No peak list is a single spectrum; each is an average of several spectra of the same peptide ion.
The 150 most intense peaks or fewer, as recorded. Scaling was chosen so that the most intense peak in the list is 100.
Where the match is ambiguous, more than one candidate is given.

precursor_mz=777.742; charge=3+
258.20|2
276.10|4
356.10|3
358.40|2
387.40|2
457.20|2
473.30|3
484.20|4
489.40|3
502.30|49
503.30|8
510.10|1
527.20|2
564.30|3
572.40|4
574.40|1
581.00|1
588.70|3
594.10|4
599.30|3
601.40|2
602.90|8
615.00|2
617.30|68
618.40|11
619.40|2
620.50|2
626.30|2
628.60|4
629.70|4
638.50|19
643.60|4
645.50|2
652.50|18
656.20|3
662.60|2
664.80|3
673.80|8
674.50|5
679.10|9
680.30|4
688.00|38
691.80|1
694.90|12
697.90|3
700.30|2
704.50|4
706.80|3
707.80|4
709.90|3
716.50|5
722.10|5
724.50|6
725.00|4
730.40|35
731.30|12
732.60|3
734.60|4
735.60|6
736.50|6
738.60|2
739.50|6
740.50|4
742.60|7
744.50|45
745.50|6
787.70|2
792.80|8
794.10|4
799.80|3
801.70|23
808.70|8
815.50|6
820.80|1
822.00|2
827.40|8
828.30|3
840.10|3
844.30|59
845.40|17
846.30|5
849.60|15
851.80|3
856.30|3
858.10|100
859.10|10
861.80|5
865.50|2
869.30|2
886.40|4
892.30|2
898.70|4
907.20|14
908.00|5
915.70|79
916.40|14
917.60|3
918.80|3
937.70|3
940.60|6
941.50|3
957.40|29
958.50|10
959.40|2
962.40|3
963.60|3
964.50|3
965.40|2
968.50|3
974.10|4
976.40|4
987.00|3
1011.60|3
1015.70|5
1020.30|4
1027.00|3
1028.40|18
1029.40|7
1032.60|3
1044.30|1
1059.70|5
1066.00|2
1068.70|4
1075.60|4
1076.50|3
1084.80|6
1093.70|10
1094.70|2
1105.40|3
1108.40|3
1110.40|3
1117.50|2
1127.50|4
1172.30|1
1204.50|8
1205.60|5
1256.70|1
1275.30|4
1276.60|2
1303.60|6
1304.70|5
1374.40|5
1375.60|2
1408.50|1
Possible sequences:
1. VPFLDKDFLEVALNIDPEEK (prob. 99%)
Modified residues: none
Elemental formula: C108H167N23O34
Calculated monoisotopic mass: 2330.2046 Da
Share of listed intensity explained: 61%
Bond coverage: 13 of 19
Order taken from the database: V1-D5, P17-E18, E19-K20
What each peak is:
y2 276.10
y4 502.30
y4 iso1 503.30
b5 572.40
y5 617.30
y5 iso1 618.40
b11^2 652.50
b12-H2O^2 679.10
b12^2 688.00
b6 700.30
y6 730.40
y6 iso1 731.30
b13^2 744.50
b14^2 801.70
b7 815.50
y7-NH3 827.40
y7-NH3 iso1 828.30
y7 844.30
y7 iso1 845.40
b15^2 858.10
b16^2 915.70
y8 957.40
y8 iso1 958.50
b8 962.40
y9 1028.40
y9 iso1 1029.40
b9 1075.60
b9 iso1 1076.50
y10 1127.50
b10 1204.50
b10 iso1 1205.60
b11 1303.60
b11 iso1 1304.70

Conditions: Taxon: Schizosaccharomyces pombe. Peptide fragmentation: CID. Low-resolution MS/MS; allow 0.5 m/z on fragment masses.